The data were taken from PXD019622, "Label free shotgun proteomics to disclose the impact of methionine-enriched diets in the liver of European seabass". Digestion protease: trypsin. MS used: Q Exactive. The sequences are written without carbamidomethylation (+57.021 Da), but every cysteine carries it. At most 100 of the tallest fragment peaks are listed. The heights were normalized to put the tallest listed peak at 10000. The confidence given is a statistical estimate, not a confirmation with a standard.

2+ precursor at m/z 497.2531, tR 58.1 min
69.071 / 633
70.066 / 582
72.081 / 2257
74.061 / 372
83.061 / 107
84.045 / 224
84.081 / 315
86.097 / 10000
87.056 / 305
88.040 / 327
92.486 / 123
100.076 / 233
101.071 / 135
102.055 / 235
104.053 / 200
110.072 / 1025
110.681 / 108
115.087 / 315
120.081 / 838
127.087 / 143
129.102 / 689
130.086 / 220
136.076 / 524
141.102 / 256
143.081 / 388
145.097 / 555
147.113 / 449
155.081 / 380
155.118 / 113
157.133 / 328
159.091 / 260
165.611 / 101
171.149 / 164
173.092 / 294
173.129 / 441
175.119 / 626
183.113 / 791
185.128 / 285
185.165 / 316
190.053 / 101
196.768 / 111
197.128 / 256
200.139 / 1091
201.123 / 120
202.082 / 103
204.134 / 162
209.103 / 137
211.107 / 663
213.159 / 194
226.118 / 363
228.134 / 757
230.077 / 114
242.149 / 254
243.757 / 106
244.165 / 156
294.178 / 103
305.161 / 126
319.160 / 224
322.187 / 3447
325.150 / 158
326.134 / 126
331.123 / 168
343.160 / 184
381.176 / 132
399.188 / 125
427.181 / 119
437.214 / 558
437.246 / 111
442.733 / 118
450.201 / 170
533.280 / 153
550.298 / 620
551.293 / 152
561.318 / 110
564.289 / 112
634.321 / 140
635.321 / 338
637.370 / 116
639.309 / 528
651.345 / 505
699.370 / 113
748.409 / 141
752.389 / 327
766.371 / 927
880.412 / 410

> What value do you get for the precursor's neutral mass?
992.492 Da, where the mass equals 2 times (m/z − 1.00728).

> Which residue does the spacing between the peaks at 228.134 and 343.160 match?
Subtraction gives 115.026, which matches the residue mass of aspartate (D) (115.027).

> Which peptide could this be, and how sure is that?
INDTIDFR
Assignment confidence: secure, 99%

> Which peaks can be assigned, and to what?
Imm-T 74.061
Imm-L/I 86.097
Imm-N 87.056
Imm-D 88.040
Imm-F 120.081
y1 175.119
a2 200.139
internal ND-CO 202.082
b2-NH3 211.107
b2 228.134
internal ND 230.077
y2-NH3 305.161
y2 322.187
b3-H2O 325.150
b3-NH3 326.134
internal NDT 331.123
b3 343.160
b4-NH3 427.181
y3 437.214
y4 550.298
y5-NH3 634.321
y5 651.345
y6 766.371
y7 880.412

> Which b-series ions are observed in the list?
b2 and b3.